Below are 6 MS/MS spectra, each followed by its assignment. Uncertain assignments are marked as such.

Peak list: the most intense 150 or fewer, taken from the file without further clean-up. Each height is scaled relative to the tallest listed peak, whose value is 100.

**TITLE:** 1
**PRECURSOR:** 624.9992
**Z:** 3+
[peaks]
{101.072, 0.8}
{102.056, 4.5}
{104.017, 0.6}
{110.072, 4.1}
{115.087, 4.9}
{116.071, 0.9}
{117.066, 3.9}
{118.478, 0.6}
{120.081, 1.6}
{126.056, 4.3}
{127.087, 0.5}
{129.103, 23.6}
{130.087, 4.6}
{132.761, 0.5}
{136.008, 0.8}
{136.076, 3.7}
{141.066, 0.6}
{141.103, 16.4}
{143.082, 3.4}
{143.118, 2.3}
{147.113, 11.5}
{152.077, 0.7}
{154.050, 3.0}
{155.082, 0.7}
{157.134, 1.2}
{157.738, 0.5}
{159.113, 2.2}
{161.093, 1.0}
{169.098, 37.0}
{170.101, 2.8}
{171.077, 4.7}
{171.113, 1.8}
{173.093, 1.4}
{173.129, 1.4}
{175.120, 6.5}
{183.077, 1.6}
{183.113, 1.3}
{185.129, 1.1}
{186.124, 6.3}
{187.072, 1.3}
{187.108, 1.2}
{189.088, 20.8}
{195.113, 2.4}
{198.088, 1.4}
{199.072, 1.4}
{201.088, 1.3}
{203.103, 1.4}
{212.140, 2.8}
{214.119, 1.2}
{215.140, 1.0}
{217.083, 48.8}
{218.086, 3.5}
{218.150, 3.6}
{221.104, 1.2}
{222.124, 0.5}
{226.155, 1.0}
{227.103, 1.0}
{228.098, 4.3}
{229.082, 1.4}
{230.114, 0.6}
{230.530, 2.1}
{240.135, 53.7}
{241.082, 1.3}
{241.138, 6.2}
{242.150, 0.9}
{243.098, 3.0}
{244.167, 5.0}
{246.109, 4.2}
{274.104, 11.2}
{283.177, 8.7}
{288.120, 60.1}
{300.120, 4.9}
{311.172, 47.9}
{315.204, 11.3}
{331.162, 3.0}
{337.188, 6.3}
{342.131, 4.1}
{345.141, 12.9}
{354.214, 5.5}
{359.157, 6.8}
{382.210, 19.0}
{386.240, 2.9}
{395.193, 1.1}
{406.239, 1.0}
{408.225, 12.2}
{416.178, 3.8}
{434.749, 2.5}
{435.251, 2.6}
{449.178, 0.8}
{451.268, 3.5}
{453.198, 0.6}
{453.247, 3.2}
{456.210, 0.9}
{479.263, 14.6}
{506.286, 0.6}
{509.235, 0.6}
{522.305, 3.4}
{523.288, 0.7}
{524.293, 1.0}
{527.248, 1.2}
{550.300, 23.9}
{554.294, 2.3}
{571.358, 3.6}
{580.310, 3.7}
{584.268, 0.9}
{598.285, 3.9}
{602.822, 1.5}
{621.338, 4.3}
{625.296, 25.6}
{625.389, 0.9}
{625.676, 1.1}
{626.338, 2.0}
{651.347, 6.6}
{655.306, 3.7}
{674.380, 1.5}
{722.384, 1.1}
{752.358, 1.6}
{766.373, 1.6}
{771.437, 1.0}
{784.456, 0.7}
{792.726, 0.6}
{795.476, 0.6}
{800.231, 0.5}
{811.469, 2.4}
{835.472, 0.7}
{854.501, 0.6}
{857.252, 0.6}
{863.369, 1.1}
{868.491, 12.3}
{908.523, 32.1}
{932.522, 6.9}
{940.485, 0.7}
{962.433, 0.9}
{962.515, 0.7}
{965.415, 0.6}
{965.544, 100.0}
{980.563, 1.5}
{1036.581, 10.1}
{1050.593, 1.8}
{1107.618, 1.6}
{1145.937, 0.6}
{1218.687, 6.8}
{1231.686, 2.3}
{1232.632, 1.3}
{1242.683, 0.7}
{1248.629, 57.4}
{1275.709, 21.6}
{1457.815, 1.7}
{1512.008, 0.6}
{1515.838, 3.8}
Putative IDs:
#1 SEAAPAAPAAAPPAEK[+57.0215]APAK	high, 85%
Mass error: +0.9 ppm
Explained intensity: 55%
Bond coverage: 16 of 19
Precursor neutral mass: 1871.976 Da
Order not fixed by the main ion series: S1-E2, P8-A9, A14-E15
Peak labels: y1 147.113, y2 218.150, y3 315.204, y4 386.240, y5 571.358, y7 771.437, y8 868.491, y8++ 434.749, y9 965.544, y10 1036.581, y11 1107.618, y13 1275.709, b2 217.083, b3 288.120, b4 359.157, b5 456.210, b6 527.248, b7 598.285, b9 766.373, y1-H2O 129.103, y1-NH3 130.087, b2-H2O 199.072, b6-H2O 509.235, a2 189.088, a4 331.162, internal AAA 214.119, internal AAP 240.135, internal AAPA 311.172, internal PAAP 337.188, internal K[+57.0215]AP 354.214, internal PPAE 395.193, internal PAAPA 408.225, internal PAAPAA 479.263, internal PAEK[+57.0215]A 554.294, internal PPAEK[+57.0215] 580.310, internal PPAEK[+57.0215]A 651.347, imm E 102.056, b2 M+1 218.086, internal AAP M+1 241.138, y8++ M+1 435.251

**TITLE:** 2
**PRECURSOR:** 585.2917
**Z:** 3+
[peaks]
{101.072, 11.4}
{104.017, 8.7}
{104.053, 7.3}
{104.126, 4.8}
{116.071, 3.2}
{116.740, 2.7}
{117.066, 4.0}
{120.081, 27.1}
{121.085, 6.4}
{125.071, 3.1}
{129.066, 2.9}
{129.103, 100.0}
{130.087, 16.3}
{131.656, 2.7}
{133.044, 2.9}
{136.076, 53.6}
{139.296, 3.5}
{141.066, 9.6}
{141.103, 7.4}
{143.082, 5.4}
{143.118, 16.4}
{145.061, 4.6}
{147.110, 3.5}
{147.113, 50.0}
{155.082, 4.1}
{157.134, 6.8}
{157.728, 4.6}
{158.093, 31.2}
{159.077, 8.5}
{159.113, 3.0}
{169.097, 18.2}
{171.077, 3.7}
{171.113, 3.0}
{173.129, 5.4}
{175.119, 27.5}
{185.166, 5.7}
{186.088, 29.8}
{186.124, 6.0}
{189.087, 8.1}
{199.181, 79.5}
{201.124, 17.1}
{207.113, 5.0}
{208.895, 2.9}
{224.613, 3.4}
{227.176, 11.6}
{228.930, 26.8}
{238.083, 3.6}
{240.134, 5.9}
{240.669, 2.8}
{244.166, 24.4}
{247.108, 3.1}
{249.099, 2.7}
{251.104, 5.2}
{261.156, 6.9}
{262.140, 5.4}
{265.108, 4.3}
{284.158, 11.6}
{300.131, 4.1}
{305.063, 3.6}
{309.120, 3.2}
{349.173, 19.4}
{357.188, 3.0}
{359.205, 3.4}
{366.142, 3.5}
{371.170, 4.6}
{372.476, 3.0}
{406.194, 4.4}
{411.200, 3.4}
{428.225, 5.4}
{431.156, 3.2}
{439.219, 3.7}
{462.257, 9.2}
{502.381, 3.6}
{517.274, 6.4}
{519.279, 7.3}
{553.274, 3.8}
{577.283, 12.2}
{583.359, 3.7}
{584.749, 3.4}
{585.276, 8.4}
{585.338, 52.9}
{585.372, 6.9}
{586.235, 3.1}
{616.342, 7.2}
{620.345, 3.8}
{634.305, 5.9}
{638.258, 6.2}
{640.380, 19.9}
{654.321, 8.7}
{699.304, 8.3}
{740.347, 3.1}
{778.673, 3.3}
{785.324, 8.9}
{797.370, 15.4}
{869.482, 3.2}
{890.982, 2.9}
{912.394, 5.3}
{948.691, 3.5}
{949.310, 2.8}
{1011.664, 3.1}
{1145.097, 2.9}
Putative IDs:
#1 LIKNNASTDYD[+57.0215]LSDK	low, 50%
#2 LIKNNASTD[+57.0215]YDLSDK	very low, 15%
The fragments leave the site open.
Precursor neutral mass: 1752.853 Da
Peak labels (top candidate): y1 147.113, y2 262.140, y3 349.173, y4 462.257, y5 634.305, y6 797.370, y7 912.394, b2 227.176, b5 583.359, y1-H2O 129.103, y1-NH3 130.087, a2 199.181, internal NNA 300.131, internal KNN 357.188, internal KNNA 428.225, imm Y 136.076

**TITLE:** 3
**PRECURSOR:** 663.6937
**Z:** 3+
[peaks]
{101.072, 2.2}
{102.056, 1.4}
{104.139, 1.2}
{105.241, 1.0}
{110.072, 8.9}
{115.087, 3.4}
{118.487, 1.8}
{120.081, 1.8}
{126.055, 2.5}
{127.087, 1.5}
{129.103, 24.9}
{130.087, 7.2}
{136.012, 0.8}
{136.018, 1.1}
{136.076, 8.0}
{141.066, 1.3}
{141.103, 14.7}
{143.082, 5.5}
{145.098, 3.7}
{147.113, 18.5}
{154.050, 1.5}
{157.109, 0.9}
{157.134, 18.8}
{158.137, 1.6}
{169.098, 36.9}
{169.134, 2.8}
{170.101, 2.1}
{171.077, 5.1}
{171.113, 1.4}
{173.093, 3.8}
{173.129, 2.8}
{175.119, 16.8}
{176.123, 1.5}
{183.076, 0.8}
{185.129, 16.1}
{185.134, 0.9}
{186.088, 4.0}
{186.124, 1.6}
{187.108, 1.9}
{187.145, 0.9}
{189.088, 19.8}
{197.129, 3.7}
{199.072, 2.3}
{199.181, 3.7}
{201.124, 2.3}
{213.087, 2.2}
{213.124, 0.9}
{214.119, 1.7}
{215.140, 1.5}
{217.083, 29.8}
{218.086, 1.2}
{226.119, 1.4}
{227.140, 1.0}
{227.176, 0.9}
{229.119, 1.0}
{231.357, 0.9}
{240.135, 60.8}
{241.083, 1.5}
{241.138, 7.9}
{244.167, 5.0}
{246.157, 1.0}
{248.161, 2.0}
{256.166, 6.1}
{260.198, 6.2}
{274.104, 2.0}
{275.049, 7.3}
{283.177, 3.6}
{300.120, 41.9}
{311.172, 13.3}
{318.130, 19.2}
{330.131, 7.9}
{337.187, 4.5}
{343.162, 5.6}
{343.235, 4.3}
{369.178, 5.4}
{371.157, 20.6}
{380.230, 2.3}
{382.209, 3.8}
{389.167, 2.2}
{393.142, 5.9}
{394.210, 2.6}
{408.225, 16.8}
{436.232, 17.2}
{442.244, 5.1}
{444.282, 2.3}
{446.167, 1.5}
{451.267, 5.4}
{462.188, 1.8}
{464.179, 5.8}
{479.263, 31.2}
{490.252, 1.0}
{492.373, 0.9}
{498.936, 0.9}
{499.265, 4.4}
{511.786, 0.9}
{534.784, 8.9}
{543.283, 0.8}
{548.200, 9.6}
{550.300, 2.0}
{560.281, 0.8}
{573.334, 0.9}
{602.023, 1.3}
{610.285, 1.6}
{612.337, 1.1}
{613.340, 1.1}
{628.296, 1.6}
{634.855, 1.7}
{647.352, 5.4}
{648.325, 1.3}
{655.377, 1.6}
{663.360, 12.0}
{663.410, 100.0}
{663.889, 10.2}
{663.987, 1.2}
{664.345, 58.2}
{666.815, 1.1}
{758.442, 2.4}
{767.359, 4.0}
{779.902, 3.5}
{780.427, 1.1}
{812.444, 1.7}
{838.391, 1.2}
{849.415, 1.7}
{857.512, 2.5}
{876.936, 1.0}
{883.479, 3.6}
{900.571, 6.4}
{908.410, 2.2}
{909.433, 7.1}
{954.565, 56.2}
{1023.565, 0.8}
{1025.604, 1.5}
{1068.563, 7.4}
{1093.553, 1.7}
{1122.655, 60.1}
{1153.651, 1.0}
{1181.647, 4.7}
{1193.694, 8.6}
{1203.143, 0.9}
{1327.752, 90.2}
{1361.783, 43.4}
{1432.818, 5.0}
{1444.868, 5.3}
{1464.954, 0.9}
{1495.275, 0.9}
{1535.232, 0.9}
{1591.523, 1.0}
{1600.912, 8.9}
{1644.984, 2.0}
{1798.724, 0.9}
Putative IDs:
#1 SETAPAAPAAPAPVEK[+57.0215]TPVK	low, 45%
#2 SETAPAAPAAPAPVE[+57.0215]KTPVK	very low, 30%
The fragments leave the site open.
Precursor neutral mass: 1988.059 Da
Peak labels (top candidate): y1 147.113, y3 343.235, y4 444.282, y6 758.442, y7 857.512, y8 954.565, y9 1025.604, y10 1122.655, y11 1193.694, y13 1361.783, y14 1432.818, y16 1600.912, b2 217.083, b3 318.130, b4 389.167, b7 628.296, y1-H2O 129.103, y1-NH3 130.087, b2-H2O 199.072, b3-H2O 300.120, b4-H2O 371.157, b7-H2O 610.285, b10-H2O 849.415, a2 189.088, internal APA 240.135, internal APAA 311.172, internal PAAP 337.187, internal PAAPA 408.225, internal PAAPAA 479.263, internal PVEK[+57.0215]T 612.337, imm E 102.056, b2 M+1 218.086, internal APA M+1 241.138

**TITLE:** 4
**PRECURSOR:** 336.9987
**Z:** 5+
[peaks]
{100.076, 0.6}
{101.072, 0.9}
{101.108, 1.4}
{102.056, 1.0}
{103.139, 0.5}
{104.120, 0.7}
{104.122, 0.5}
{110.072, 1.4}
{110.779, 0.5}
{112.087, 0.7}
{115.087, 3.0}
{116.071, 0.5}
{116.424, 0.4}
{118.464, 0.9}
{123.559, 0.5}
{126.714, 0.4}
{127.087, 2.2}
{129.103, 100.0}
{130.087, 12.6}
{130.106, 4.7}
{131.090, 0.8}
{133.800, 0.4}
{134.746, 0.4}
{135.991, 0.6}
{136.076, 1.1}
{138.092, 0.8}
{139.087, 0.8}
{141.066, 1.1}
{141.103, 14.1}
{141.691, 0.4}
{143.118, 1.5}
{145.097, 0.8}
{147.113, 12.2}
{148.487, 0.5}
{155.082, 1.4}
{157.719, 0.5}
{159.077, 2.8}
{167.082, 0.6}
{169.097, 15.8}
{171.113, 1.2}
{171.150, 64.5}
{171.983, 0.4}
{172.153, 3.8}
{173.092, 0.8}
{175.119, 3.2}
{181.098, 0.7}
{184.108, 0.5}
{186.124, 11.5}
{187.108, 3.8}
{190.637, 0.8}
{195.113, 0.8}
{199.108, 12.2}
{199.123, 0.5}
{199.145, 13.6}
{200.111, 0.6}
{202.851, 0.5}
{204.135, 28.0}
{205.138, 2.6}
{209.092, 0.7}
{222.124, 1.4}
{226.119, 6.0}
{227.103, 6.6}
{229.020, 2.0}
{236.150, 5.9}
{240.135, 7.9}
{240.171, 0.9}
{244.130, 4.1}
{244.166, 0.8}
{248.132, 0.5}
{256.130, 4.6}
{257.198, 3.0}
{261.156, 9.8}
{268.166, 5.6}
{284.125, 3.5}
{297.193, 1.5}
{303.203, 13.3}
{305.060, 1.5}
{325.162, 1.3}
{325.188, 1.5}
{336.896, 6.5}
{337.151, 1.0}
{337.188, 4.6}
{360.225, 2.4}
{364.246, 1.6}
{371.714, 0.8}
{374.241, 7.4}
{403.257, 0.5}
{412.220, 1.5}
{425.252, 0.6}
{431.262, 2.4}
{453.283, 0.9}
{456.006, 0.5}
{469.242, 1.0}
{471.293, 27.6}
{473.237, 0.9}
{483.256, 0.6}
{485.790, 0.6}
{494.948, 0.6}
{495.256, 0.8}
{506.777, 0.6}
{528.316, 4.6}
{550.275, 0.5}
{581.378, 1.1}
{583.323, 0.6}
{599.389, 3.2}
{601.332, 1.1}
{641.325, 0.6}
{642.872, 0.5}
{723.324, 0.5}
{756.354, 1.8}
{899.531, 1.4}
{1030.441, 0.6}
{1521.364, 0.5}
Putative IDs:
#1 VVPEKGTAD[+57.0215]KKPAVGK	low, 45%
#2 VVPEKGTADK[+57.0215]KPAVGK	very low, 10%
#3 VVPEK[+57.0215]GTADKKPAVGK	very low, 10%
The fragments leave the site open.
Precursor neutral mass: 1679.957 Da
Peak labels (top candidate): y1 147.113, y2 204.135, y3 303.203, y4 374.241, y5 471.293, y5++ 236.150, y6 599.389, y7++ 364.246, y8 899.531, y9++ 485.790, y14+++ 494.948, b2 199.145, y1-H2O 129.103, y1-NH3 130.087, y2-H2O 186.124, y2-NH3 187.108, b5-H2O++ 268.166, a2 171.150, internal GT-H2O 141.066, internal PA-CO 141.103, internal AV-CO 143.118, internal TA-CO 145.097, internal TA-H2O 155.082, internal GT 159.077, internal PA 169.097, internal AV 171.113, internal TA 173.092, internal PE-CO 199.108, internal PE-H2O 209.092, internal PE 227.103, internal KK 257.198, internal KPA 297.193, internal PAVG 325.188, internal PEKG 412.220, internal TAD[+57.0215]K 473.237, imm K 101.108, imm E 102.056, y1-H2O M+1 130.106, y1-NH3 M+1 131.090, a2 M+1 172.153, internal PE-CO M+1 200.111, y2 M+1 205.138

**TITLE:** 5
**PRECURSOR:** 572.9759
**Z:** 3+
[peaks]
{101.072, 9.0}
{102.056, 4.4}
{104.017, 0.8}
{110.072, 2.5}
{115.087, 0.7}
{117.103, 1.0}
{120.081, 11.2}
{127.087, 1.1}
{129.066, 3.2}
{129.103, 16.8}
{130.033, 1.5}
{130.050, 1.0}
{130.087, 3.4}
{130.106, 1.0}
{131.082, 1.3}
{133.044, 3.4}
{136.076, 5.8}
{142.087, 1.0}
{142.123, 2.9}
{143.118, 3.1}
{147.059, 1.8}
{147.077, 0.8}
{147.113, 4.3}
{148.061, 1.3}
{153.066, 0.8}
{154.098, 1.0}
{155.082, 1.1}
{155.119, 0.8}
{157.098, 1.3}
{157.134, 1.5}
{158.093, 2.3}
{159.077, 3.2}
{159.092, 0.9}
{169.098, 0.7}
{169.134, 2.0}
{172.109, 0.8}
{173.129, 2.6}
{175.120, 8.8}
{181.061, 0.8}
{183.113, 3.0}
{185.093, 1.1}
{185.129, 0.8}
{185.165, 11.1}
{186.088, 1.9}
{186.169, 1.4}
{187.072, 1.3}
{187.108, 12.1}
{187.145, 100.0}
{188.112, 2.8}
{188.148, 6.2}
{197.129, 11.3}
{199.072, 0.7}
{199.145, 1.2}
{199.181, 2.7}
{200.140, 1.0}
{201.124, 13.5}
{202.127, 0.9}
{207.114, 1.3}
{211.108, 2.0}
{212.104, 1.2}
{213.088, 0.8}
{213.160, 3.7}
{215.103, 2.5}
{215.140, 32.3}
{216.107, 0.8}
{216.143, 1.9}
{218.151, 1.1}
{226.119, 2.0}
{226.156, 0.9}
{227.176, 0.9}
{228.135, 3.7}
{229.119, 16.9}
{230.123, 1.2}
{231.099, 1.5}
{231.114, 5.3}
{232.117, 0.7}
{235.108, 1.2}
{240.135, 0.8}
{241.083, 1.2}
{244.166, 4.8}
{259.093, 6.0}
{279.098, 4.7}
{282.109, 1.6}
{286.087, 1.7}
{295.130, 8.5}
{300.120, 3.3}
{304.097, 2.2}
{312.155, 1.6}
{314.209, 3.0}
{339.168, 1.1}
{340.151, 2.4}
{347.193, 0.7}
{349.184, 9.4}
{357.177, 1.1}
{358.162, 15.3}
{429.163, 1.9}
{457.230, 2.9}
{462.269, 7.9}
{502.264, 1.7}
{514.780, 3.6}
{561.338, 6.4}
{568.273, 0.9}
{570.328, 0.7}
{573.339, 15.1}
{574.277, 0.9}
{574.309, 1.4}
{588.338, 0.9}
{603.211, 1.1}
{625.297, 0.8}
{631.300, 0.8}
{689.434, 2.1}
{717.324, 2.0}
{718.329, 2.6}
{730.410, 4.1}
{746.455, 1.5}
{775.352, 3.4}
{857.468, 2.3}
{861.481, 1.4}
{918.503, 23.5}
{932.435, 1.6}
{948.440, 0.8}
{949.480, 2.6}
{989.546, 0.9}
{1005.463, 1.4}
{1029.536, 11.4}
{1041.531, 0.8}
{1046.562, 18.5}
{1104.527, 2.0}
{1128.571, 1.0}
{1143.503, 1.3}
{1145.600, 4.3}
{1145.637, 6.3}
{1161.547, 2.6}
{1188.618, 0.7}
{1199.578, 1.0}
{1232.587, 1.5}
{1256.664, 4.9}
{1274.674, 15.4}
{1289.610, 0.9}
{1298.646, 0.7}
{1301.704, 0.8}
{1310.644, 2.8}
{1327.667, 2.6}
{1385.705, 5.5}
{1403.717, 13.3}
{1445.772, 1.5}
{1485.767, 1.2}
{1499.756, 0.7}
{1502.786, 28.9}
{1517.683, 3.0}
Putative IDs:
#1 TIVEEVQD[+57.0215]GKVISSR	moderate, 70%
#2 TIVEEVQDGK[+57.0215]VISSR	very low, 5%
The fragments leave the site open.
Precursor neutral mass: 1715.906 Da
Peak labels (top candidate): y1 175.120, y3 349.184, y4 462.269, y5 561.338, y6 689.434, y7 746.455, y8 918.503, y9 1046.562, y10 1145.637, y11 1274.674, y12 1403.717, y13 1502.786, b2 215.140, b3 314.209, y1-NH3 158.093, y9-NH3 1029.536, y9-H2O++ 514.780, y11-H2O 1256.664, y12-H2O 1385.705, y13-NH3 1485.767, b2-H2O 197.129, a2 187.145, internal IS-CO 173.129, internal IS-H2O 183.113, internal IV-CO 185.165, internal VQ-CO 200.140, internal IS 201.124, internal VE-H2O 211.108, internal IV 213.160, internal VQ 228.135, internal VE 229.119, internal EE-CO 231.099, internal EE-H2O 241.083, internal EE 259.093, internal EVQ-H2O 339.168, internal VEE-H2O 340.151, internal EVQ 357.177, internal VEE 358.162, internal VEEV 457.230, imm Q 101.072, imm E 102.056, internal IV-CO M+1 186.169, a2 M+1 188.148, internal IS M+1 202.127, b2 M+1 216.143, internal VE M+1 230.123

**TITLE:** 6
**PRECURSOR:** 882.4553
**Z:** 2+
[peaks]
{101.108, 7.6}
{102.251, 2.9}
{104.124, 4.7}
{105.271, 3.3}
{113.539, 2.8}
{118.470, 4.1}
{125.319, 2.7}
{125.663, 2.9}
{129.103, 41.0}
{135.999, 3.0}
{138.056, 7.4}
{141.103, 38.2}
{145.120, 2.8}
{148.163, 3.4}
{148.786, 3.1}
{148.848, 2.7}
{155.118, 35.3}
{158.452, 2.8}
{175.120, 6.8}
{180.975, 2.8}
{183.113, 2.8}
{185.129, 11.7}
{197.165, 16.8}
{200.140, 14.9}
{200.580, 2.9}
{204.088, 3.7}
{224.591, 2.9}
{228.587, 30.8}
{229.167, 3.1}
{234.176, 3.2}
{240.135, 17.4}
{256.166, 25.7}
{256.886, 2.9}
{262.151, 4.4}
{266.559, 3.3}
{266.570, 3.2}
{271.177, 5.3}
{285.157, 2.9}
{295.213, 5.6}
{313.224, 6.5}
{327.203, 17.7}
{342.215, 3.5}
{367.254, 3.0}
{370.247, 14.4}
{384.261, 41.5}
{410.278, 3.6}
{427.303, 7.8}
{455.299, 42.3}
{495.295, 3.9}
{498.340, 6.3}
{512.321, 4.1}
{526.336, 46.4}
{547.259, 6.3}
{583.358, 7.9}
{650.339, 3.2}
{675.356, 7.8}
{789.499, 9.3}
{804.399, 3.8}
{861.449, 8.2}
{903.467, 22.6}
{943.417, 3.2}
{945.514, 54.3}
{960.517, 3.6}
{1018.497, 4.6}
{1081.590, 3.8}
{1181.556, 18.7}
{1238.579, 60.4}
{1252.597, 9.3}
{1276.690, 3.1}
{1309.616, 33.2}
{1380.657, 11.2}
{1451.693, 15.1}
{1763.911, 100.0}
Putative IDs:
#1 KALAAAGYDVEK[+57.0215]NNSR	very low, 35%
Precursor neutral mass: 1762.896 Da
Peak labels: y1 175.120, y2 262.151, y5 675.356, y6 804.399, y7 903.467, y8 1018.497, y9 1181.556, y10 1238.579, y11 1309.616, y12 1380.657, y13 1451.693, b2 200.140, b3 313.224, b4 384.261, b5 455.299, b6 526.336, b7 583.358, b9 861.449, b10 960.517, b2-NH3 183.113, b3-H2O 295.213, a1 101.108, a5 427.303, a6 498.340, precursor 1763.911, internal AL 185.129, internal ALA 256.166, internal ALAA 327.203

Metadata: Source organism: Mus musculus. Tryptic digests of cells analysed on EASY-nLC 1000 coupled to Q Exactive HF, positive nanoESI, data-dependent top-20 HCD, MS1 120000 resolution, m/z 300-1800; searched with MaxQuant/Andromeda. Digestion: trypsin. MS instrument: Q Exactive HF. The peak lists were processed by MaxQuant, which moves fragments of known charge to their 1+ m/z.